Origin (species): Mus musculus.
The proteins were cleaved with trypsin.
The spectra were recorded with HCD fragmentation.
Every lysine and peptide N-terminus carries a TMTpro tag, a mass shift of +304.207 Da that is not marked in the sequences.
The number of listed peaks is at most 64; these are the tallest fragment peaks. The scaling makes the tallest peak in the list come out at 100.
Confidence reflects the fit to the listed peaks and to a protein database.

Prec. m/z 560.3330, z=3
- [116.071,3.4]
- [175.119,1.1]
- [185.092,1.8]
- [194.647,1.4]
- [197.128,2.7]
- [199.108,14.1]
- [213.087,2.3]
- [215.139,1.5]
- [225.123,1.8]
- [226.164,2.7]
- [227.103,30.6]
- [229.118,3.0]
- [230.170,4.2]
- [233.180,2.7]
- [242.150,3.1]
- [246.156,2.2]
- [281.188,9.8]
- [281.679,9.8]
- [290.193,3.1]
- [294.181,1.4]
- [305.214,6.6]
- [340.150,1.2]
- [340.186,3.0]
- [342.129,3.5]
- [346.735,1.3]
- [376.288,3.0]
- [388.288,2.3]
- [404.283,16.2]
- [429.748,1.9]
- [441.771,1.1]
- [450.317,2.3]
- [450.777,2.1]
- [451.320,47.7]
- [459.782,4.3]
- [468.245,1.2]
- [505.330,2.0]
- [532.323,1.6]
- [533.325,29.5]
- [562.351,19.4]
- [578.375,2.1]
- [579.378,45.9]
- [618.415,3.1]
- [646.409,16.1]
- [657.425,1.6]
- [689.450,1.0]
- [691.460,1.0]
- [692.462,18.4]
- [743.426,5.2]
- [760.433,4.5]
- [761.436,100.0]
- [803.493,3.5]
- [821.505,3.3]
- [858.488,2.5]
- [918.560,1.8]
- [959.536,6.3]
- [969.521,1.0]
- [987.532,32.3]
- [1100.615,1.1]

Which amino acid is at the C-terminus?
Lysine, written K.

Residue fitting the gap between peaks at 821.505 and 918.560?
Difference 97.055, in line with proline (P) (residue mass 97.053).

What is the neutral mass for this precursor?
1677.977 Da, i.e. (m/z − 1.00728) × 3.

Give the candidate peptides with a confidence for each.
1. VEIDPEIQK (confidence 0.95)
2. VELDPEIQK (confidence 0.05)

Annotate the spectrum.
DP-CO internal: 185.092
PE-CO internal: 199.108
DP internal: 213.087
y1++: 226.164
PE internal: 227.103
ID internal: 229.118
IQ internal: 242.150
y2-NH3++: 281.679
y2++: 290.193
tag ion: 305.214
PEI internal: 340.186
DPE internal: 342.129
y3++: 346.735
a1: 376.288
b1: 404.283
y5-H2O++: 450.777
y1: 451.320
y5++: 459.782
PEIQ internal: 468.245
a2: 505.330
b2: 533.325
y2-NH3: 562.351
y2: 579.378
a3: 618.415
b3: 646.409
y3: 692.462
b4-H2O: 743.426
b4: 761.436
y4-H2O: 803.493
y4: 821.505
b5: 858.488
y5: 918.560
a6: 959.536
b6-H2O: 969.521
b6: 987.532
b7: 1100.615

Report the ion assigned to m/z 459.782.
m/z 459.782 is identified as y5++, representing the last 5 residues (PEIQK), charge 2+.

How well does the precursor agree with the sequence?
The mass error is -1.6 ppm, as the calculated m/z is 560.3339.

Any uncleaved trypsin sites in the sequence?
Missed sites: 0.

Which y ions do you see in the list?
y1, y2, y3, y4 and y5.